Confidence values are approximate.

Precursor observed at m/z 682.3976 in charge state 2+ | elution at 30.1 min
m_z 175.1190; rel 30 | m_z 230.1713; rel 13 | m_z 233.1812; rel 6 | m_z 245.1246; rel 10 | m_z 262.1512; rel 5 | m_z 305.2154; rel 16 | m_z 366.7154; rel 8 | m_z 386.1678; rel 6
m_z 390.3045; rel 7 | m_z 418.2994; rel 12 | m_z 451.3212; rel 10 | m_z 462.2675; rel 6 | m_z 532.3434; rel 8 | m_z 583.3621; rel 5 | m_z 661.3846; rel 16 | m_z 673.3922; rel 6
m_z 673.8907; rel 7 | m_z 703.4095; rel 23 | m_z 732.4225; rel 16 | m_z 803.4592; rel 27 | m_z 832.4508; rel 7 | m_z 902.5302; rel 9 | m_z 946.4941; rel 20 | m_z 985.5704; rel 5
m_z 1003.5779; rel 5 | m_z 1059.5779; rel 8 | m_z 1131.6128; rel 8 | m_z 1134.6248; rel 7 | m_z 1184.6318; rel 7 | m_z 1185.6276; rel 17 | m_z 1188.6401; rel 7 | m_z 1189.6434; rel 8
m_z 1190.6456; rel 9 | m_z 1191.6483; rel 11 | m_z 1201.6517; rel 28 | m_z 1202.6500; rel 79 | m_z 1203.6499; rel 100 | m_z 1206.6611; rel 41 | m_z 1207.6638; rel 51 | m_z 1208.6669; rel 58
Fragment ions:
175.1190,y1+
245.1246,y2-NH3+
262.1512,y2+
305.2154,whole tag
386.1678,int NEAA
390.3045,a1+
418.2994,b1+
462.2675,y4+
532.3434,b2+
661.3846,b3+
673.3922,precursor-H2O++
673.8907,precursor-NH3++
703.4095,y7+
732.4225,b4+
803.4592,b5+
832.4508,y8+
902.5302,b6+
946.4941,y9+
985.5704,b7-H2O+
1003.5779,b7+
Assignment: (+304.21)-LNEAAVTVSR
Conf.: firm
Mods: a TMTpro tag on the N-terminus
Error: +1.1 ppm
Cleavages seen: 9 of 9
Protein match: Cyclin-D1-binding protein 1 (CCNDBP1, O95273)
Residues: 56-65
Organism: Homo sapiens
Residues the ladder does not order: none

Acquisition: Derived from Homo sapiens. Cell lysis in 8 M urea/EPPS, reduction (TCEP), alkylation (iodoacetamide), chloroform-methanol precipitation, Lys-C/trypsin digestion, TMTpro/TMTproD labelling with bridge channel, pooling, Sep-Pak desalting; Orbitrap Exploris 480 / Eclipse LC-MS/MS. Recorded for this sample: material: cells. The protease used was trypsin. Fragmentation used: HCD.